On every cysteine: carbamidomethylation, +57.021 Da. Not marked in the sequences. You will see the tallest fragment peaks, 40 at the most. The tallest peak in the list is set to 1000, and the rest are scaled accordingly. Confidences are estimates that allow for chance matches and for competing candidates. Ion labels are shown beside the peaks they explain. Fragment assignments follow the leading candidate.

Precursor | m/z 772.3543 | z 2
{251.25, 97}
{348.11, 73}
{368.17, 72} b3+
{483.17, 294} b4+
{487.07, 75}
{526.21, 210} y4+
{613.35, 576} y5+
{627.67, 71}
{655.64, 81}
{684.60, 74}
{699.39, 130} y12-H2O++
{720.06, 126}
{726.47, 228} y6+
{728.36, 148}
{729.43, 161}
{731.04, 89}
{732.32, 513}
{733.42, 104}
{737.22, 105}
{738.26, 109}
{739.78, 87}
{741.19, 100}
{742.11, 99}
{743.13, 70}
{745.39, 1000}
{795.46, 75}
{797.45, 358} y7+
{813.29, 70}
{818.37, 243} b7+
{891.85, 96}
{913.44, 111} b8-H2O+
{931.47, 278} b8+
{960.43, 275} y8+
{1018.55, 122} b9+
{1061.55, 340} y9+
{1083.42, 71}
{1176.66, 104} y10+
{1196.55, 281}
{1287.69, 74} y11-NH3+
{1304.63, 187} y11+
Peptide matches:
  QE(-18.01)QDTYALSSYTR | 0.85
  none of these | 0.15
Formula: C66H98N18O25
Calculated monoisotopic mass: 1542.6951 Da
Precursor error: -0.6 ppm
Intensity explained: 49%
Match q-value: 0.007
Protein: Acetyl-CoA acetyltransferase, mitochondrial (Acat1, Q8QZT1)
Neutral mass: 1542.694 Da

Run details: Species in the dataset: Mus musculus and Rattus norvegicus. Recorded for this sample: material: brain membrane fraction; treatment: affinity purification with anti-NXPH1; method: Orbitrap Elite, CID top10. The protease here was trypsin. The technique used to fragment the peptides was CID. Fragment tolerance: 0.5 m/z.